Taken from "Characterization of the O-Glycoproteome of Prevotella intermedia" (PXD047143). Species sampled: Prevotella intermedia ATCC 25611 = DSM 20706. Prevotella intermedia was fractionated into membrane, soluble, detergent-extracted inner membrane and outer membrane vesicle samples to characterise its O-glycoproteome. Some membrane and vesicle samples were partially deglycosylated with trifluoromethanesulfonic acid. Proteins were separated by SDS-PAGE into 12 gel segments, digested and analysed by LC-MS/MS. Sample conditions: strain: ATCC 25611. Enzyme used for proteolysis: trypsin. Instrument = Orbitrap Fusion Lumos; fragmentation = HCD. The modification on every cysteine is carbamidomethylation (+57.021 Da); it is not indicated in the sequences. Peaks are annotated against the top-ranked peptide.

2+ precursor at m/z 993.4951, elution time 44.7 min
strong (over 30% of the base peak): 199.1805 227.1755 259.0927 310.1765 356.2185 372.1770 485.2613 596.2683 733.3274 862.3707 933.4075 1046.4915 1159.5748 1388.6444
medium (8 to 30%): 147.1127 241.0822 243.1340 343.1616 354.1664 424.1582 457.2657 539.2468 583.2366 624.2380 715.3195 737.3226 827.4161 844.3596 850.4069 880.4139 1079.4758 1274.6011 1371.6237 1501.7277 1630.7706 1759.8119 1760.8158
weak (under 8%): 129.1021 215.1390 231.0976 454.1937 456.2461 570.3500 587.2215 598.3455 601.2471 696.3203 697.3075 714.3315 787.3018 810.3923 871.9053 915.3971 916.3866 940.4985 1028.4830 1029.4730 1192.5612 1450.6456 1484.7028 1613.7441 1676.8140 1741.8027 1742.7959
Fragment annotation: 199.1805 -> a2, 933.4075 -> y8, 733.3274 -> y6, 227.1755 -> b2, 1046.4915 -> y9, 1388.6444 -> y12, 485.2613 -> b4, 596.2683 -> y5, 310.1765 -> y2, 372.1770 -> internal IEE, 1159.5748 -> y10, 862.3707 -> y7, 356.2185 -> b3, 259.0927 -> internal EE, 1274.6011 -> y11, 1501.7277 -> y13, 243.1340 -> internal IE, 827.4161 -> b7, 343.1616 -> internal LND, 1760.8158 -> y15 M+1, 1371.6237 -> y12-NH3, 424.1582 -> internal HGND, 1759.8119 -> y15, 147.1127 -> y1, 354.1664 -> internal IEE-H2O, 844.3596 -> y7-H2O, 1630.7706 -> y14, 715.3195 -> y6-H2O, 457.2657 -> a4, 241.0822 -> internal EE-H2O, 539.2468 -> y4, 880.4139 -> y15++, 810.3923 -> b7-NH3, 456.2461 -> internal LNDL, 598.3455 -> b5, 129.1021 -> y1-H2O, 1742.7959 -> y15-NH3, 1676.8140 -> b15, 916.3866 -> y8-NH3, 1484.7028 -> y13-NH3, 915.3971 -> y8-H2O, 570.3500 -> a5, 1029.4730 -> y9-NH3, 1613.7441 -> y14-NH3, 871.9053 -> y15-NH3++, 1028.4830 -> y9-H2O, 231.0976 -> internal EE-CO, 1741.8027 -> y15-H2O, 940.4985 -> b8, 215.1390 -> internal IE-CO
Suggested sequence: LIEELNDLLAEHGNDYK
Confidence in the match: 0.99
Also possible: none
PTMs: none
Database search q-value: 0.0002
Protein: Pyrophosphate--fructose 6-phosphate 1-phosphotransferase (pfp, A0A2M8TLD3)
Protein positions: 319-335
Protein's organism: Prevotella intermedia
Measured neutral mass: 1984.976 Da
Residues the ladder does not order: N14-D15